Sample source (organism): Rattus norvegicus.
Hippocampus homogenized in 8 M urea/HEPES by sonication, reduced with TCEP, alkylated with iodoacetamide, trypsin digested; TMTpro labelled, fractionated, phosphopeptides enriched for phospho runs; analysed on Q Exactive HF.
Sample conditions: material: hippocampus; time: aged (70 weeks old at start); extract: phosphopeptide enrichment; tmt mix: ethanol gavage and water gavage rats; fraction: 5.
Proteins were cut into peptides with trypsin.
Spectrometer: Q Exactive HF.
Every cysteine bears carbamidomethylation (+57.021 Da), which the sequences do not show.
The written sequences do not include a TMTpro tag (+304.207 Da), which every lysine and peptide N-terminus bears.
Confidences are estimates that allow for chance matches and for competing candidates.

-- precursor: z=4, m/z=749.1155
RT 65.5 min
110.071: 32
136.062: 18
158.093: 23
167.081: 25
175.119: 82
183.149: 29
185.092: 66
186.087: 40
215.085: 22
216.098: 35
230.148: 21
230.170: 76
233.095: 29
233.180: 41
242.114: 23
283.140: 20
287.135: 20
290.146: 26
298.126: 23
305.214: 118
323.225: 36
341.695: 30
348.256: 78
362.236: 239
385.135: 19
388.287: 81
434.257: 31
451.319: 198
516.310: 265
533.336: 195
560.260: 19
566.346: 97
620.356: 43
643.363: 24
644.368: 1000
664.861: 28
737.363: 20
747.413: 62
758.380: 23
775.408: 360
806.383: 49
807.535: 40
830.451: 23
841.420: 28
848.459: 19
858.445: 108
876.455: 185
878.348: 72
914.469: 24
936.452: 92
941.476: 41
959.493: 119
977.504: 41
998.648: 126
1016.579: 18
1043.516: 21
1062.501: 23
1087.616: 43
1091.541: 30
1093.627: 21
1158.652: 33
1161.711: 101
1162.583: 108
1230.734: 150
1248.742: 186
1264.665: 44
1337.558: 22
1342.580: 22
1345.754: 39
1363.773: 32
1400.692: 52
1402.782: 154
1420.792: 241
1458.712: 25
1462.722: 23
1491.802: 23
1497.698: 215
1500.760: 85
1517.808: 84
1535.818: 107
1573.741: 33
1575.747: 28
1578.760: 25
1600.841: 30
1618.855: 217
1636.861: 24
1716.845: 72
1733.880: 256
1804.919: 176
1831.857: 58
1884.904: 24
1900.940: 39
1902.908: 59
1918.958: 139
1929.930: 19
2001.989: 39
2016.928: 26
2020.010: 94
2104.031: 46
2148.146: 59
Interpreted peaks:
- y(1) +K, 451.319
- y(2) +D, 566.346
- y(3) +K, 998.648
- y(4) +Y, 1161.711
- y(5)++ +S[Phospho], 664.861
- y(7) +GD, 1500.760
- y(9) +TD, 1716.845
- y(10) +D, 1831.857
- y(11) +A, 1902.908
- y(12) +N, 2016.928
- b(1) +G, 362.236
- b(3) +PG, 516.310
- b(4) +Q, 644.368
- b(5) +M, 775.408
- b(6) +T, 876.455
- b(7) +T, 977.504
- b(8) +N, 1091.541
- b(9) +A, 1162.583
- y(5)-H3PO4, 1230.734
- y(6)-H3PO4, 1345.754
- y(7)-H3PO4, 1402.782
- y(8)-H3PO4, 1517.808
- y(9)-H3PO4, 1618.855
- y(10)-H3PO4, 1733.880
- y(11)-H3PO4, 1804.919
- y(12)-H3PO4, 1918.958
- y(13)-H3PO4, 2020.010
- b(5)-NH3, 758.380
- b(6)-H2O, 858.445
- b(7)-H2O, 959.493
- a(5), 747.413
- a(6), 848.459
- internal-GQ-CO, 158.093
- internal-GQ, 186.087
- internal-MT-H2O, 215.085
- internal-TN, 216.098
- internal-MT, 233.095
- internal-PGQ, 283.140
- internal-TNA, 287.135
- intact tag, 305.214
Suggested sequence: GPGQMTTNADTDGDS[Phospho]YKDK - moderate; else GPGQMTTNADT[Phospho]DGDSYKDK - very low
Source protein: Beta-adducin (Add2, Q05764) | Taxon: Rattus norvegicus | Neutral mass: 2992.433 Da